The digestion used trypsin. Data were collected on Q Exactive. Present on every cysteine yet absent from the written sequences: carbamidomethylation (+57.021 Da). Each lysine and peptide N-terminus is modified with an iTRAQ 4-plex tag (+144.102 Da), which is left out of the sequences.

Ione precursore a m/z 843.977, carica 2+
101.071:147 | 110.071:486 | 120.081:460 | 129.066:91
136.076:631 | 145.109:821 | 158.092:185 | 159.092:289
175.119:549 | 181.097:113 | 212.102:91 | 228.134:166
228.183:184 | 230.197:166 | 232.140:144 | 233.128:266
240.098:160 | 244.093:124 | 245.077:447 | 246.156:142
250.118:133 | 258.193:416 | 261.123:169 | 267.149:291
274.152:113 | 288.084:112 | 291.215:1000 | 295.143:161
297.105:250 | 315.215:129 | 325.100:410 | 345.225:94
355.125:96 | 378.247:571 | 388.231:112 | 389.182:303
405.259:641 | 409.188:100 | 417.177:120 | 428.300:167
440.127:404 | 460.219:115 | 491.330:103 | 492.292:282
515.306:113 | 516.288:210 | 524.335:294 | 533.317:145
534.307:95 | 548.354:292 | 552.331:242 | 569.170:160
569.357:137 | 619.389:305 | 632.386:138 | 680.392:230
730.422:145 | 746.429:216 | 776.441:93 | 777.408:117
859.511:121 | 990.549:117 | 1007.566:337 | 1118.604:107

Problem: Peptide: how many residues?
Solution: 12 amino acid residues.

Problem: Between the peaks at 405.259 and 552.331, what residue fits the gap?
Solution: That is a gap of 147.072, so it matches phenylalanine (F) (residue mass 147.068).

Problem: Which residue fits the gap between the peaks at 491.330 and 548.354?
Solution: Difference 57.024, in line with glycine (G) (residue mass 57.021).

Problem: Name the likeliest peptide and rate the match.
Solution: LFFQPYQAGLSK
Estimated confidence: 99%

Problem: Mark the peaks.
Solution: 101.07 = immonium Q, 120.08 = immonium F, 136.08 = immonium Y, 145.11 = whole tag, 230.20 = a1, 258.19 = b1, 291.22 = y1, 378.25 = y2, 389.18 = int. QPY, 405.26 = b2, 460.22 = int. PYQA, 491.33 = y3, 524.34 = a3, 548.35 = y4, 552.33 = b3, 619.39 = y5, 680.39 = b4, 730.42 = y6-NH3, 990.55 = y8-NH3, 1007.57 = y8, 1118.60 = y9-NH3